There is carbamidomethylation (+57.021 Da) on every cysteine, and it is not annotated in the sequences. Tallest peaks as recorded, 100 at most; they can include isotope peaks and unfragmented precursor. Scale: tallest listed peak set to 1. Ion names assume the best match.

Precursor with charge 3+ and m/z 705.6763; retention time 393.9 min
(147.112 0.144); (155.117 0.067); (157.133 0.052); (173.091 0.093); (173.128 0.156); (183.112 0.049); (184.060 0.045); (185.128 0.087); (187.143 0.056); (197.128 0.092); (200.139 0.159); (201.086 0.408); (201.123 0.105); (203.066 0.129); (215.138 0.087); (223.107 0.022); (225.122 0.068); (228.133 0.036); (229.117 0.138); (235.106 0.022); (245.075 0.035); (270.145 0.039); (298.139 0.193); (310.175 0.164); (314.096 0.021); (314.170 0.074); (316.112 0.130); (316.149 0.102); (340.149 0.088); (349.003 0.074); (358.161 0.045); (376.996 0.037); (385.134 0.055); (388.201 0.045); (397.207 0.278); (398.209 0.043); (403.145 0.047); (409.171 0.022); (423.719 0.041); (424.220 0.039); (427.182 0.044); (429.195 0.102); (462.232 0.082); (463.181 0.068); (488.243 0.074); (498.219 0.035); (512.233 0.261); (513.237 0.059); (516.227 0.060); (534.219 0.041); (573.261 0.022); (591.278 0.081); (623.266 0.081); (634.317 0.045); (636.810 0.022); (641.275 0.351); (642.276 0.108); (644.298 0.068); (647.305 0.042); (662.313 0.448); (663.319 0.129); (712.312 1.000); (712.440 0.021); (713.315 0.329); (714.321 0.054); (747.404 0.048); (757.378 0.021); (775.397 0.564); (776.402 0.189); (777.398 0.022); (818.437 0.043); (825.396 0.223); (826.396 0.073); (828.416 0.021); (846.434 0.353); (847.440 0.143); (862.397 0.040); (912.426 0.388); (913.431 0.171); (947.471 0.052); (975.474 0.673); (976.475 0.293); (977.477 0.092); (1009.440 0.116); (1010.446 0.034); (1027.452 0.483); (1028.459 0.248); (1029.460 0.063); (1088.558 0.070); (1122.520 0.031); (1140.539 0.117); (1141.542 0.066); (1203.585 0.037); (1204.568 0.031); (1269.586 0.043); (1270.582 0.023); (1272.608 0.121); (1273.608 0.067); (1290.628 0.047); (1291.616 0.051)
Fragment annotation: 147.112 y1; 157.133 internal AI-CO; 173.091 internal EA-CO; 173.128 internal SL-CO; 183.112 b2-NH3; 185.128 internal AI; 200.139 b2; 201.086 internal EA; 201.123 internal SL; 203.066 internal DS; 223.107 b4-NH3^2; 229.117 internal LD; 245.075 internal DE; 298.139 internal LDS-H2O; 310.175 y2; 314.170 internal EAI; 316.112 internal DEA; 316.149 internal LDS; 340.149 internal ELD-H2O; 358.161 internal ELD; 388.201 b7^2; 397.207 y3; 398.209 y3 iso1; 403.145 internal AEDS; 423.719 b8^2; 424.220 b8^2 iso1; 429.195 internal DEAI; 462.232 b4; 463.181 internal AFDE; 488.243 b9^2; 512.233 y4; 513.237 y4 iso1; 573.261 b5-H2O; 591.278 b5; 623.266 y5-H2O; 634.317 a6; 636.810 b12-H2O^2; 641.275 y5; 642.276 y5 iso1; 644.298 b6-H2O; 662.313 b6; 663.319 b6 iso1; 712.312 y6; 713.315 y6 iso1; 714.321 y6 iso2; 747.404 a7; 757.378 b7-H2O; 775.397 b7; 776.402 b7 iso1; 818.437 a8; 825.396 y7; 826.396 y7 iso1; 828.416 b8-H2O; 846.434 b8; 847.440 b8 iso1; 912.426 y8; 913.431 y8 iso1; 975.474 b9; 976.475 b9 iso1; 977.477 b9 iso2; 1009.440 y9-H2O; 1010.446 y9-H2O iso1; 1027.452 y9; 1028.459 y9 iso1; 1029.460 y9 iso2; 1088.558 b10; 1122.520 y10-H2O; 1140.539 y10; 1141.542 y10 iso1; 1203.585 b11; 1269.586 y11; 1270.582 y11 iso1; 1272.608 b12-H2O; 1273.608 b12-H2O iso1; 1290.628 b12
Hits:
- KAFDEAIAELDSLAEDSYK, high
Molecular formula: C93H143N21O35
Calculated mass: 2114.0055 Da
Error: +0.7 ppm
Matched intensity: 91%
Bonds covered: 16 of 18
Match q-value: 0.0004
Protein: 14-3-3 protein epsilon (TRIADDRAFT_63383, B3S6H3)
Position in protein: 197-215
Order not fixed by the main ion series: K1-A2, F3-D4

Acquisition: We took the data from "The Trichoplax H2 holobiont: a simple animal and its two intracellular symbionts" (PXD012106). Organism(s): Trichoplax sp. H2. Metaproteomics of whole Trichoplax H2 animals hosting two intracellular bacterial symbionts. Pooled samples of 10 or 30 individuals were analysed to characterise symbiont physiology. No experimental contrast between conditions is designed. Sample details: material: whole animals. Proteolysis was carried out with trypsin. The spectra come from Q Exactive, and fragmentation was by HCD.